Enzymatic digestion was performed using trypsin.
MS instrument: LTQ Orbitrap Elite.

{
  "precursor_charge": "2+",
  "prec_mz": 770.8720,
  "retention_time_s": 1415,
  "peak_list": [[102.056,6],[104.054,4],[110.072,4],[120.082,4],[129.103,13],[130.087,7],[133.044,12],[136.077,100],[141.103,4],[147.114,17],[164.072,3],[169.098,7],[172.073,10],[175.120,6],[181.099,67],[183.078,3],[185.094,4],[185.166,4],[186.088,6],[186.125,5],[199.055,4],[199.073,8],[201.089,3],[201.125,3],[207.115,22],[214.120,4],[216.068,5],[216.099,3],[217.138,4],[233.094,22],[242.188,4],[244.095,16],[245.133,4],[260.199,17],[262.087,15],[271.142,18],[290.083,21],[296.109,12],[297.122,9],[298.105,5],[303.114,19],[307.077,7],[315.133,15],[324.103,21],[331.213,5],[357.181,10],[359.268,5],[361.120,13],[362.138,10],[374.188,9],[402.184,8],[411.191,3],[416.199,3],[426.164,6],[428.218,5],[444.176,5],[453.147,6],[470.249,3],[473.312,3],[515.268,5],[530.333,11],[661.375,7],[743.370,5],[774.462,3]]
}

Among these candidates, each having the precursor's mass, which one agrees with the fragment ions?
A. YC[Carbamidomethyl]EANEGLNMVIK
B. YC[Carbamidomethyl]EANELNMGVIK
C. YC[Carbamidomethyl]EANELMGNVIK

C fits best. The matched b and y ions number 6 for A, 7 for B and 9 for C.

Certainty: secure, 99%
Peak assignments:
102.056,imm(E)
104.054,imm(M)
129.103,y1-H2O
130.087,y1-NH3
133.044,imm(C(cam))
136.077,imm(Y)
147.114,y1
242.188,y2-H2O
260.199,y2
271.142,int. GNV
296.109,a2
297.122,int. EAN-H2O
303.114,int. MGN
315.133,int. EAN
324.103,b2
357.181,int. NEL
359.268,y3
361.120,int. C[Carbamidomethyl]EA
402.184,int. MGNV
416.199,int. LMGN
428.218,int. ANEL
444.176,int. EANE
453.147,b3
473.312,y4
530.333,y5
661.375,y6
774.462,y7